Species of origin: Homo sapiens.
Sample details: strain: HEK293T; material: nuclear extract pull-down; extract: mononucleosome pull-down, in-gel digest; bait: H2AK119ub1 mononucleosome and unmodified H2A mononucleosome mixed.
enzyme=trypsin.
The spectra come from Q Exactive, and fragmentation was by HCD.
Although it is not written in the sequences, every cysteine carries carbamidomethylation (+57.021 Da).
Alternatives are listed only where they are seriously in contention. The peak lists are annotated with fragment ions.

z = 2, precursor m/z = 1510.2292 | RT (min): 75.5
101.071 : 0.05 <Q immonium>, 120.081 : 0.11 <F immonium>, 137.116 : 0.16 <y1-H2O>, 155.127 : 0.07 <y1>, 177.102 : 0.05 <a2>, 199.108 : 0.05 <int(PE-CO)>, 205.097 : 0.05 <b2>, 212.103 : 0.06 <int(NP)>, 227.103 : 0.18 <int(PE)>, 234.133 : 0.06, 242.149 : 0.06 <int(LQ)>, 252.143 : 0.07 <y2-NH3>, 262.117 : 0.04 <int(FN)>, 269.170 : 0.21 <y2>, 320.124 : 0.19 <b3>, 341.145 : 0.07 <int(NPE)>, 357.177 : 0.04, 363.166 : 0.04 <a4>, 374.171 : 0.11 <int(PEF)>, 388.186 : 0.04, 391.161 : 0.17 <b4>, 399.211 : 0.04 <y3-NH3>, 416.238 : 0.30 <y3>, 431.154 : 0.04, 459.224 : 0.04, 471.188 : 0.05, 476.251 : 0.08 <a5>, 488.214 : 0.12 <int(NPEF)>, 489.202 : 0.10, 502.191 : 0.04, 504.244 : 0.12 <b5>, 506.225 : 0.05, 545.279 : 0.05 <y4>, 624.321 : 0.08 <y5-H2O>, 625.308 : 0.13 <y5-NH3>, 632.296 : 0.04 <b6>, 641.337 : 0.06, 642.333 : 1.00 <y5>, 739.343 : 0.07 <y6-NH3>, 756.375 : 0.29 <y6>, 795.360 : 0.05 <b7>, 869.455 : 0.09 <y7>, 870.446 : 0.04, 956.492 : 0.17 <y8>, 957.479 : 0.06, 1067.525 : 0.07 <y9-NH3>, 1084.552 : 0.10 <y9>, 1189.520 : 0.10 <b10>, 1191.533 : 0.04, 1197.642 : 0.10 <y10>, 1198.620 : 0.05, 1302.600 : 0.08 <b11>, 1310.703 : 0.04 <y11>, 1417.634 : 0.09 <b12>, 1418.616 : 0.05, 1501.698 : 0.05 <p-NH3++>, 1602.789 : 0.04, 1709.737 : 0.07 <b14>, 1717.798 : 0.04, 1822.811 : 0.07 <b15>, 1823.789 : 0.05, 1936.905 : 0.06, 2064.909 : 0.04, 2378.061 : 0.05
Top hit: GFDALQYQEHLDYEIIQSLNPEFNK(+8), probability 0.99
Mods: a heavy SILAC label on K25
Elemental formula: C131[13C]6H199N31[15N]2O44
Calculated monoisotopic mass: 3018.4491 Da
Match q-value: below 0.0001
Protein match: RNA cytidine acetyltransferase (NAT10, Q9H0A0)
Taxon: Homo sapiens
Observed mass: 3018.444 Da